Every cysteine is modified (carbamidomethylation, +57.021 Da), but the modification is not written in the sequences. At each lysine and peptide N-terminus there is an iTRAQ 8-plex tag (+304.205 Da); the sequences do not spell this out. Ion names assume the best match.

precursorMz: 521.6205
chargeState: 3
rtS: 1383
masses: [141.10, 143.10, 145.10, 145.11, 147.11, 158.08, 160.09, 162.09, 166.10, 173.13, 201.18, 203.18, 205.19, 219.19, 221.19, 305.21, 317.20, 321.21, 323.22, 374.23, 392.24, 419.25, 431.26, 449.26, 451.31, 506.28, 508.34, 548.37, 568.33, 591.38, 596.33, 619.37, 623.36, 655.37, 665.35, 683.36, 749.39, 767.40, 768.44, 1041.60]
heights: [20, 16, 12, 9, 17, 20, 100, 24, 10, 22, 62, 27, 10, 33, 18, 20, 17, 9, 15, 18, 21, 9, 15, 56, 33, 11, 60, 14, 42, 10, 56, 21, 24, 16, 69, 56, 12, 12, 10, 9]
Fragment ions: 305.21 is whole tag; 392.24 is b1; 431.26 is b2-H2O; 449.26 is b2; 451.31 is y1; 508.34 is y2; 568.33 is a3; 596.33 is b3; 623.36 is y3; 655.37 is a4; 665.35 is b4-H2O; 683.36 is b4; 749.39 is y5-H2O; 767.40 is y5
Rank 1: SGFSLGSDGK (99%)
Mods: only the fixed ones
Monoisotopic mass: 1561.8561 Da
Precursor error: -10.5 ppm
Cleavages seen: 8 of 9
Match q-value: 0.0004
Species: Mus musculus
Stretches of unproven order: G6-S7

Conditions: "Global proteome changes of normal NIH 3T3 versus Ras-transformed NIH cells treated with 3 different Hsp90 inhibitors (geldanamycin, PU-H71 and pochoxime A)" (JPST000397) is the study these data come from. The biological material was derived from Mus musculus. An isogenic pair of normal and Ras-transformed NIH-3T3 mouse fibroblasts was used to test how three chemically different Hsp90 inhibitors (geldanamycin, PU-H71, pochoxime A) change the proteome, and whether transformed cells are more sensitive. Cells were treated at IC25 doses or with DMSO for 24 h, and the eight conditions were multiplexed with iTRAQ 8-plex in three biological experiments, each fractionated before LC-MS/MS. Sample conditions: material: cultured fibroblast cells; time: 24 h treatment; medium: DMEM with 10% fetal bovine serum; mixed in run: normal NIH-3T3 and Ras-transformed NIH-3T3 cells treated with vehicle (DMSO), geldanamycin, PU-H71 or pochoxime A. Protein cleavage by trypsin. Acquisition instrument: TripleTOF 5600.